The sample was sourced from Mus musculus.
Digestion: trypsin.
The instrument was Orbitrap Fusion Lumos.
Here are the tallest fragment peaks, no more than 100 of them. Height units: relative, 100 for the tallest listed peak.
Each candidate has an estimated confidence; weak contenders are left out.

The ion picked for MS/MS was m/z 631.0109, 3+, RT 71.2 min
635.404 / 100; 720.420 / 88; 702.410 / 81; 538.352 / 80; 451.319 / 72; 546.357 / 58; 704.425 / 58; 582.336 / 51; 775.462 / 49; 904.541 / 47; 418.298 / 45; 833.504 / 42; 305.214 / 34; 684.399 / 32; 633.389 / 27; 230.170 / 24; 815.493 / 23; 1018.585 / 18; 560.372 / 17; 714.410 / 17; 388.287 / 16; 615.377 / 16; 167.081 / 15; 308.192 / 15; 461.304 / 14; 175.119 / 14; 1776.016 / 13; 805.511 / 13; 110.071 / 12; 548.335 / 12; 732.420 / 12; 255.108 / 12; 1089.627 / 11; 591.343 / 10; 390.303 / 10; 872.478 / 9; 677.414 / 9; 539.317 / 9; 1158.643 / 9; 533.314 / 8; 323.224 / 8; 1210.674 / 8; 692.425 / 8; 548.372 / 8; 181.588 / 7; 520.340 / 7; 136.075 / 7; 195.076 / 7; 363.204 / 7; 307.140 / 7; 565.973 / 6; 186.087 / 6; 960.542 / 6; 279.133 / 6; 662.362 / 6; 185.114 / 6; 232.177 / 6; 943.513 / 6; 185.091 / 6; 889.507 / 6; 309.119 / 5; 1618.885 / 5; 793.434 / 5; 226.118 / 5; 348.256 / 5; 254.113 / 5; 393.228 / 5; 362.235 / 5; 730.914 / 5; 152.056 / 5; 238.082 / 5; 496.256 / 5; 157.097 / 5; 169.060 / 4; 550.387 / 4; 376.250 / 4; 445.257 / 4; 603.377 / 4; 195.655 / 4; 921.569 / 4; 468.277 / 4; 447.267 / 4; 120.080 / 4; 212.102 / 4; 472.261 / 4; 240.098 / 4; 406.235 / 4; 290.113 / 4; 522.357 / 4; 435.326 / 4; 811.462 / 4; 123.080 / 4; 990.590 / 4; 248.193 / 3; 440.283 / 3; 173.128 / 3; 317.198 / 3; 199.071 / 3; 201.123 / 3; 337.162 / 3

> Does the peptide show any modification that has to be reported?
Yes, it carries a TMTpro tag on the N-terminus, phosphorylation on S9 and a TMTpro tag on K12.

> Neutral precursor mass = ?
By the relation M = (m/z − 1.00728) × 3, M is 1890.011 Da.

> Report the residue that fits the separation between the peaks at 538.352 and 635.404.
A residue mass of 97.053, that of proline (P), matches the observed gap of 97.052.

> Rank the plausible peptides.
(tmtpro)-IQSSLANAS(ph)PSK(tmtpro) [confident]

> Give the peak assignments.
PS-CO internal (157.097) | PS-H2O internal (167.081) | SL-CO internal (173.128) | PS internal (185.091) | AN internal (186.087) | SL internal (201.123) | tag ion (305.214) | a1 (390.303) | b1 (418.298) | y6-H3PO4 2+ (445.257) | y1 (451.319) | y2-H2O (520.340) | y2 (538.352) | b2 (546.357) | b3-H2O (615.377) | b3 (633.389) | y3 (635.404) | a4 (692.425) | b4-H2O (702.410) | y4-H3PO4 (704.425) | b4 (720.420) | y5-H3PO4 (775.462) | a5 (805.511) | b5-H2O (815.493) | b5 (833.504) | y6-H3PO4 (889.507) | b6 (904.541) | y7-H3PO4 (960.542) | a7 (990.590) | b7 (1018.585) | b8 (1089.627) | b9-H3PO4 (1158.643)

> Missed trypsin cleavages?
None.

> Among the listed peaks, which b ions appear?
b1, b2, b3, b4, b5, b6, b7 and b8.

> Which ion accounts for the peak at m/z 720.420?
The peak at m/z 720.420 comes from b4, that is, the first 4 residues (IQSS), charge 1+.

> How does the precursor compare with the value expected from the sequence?
The calculated m/z comes out at 631.0109, for an error of 0.0 ppm.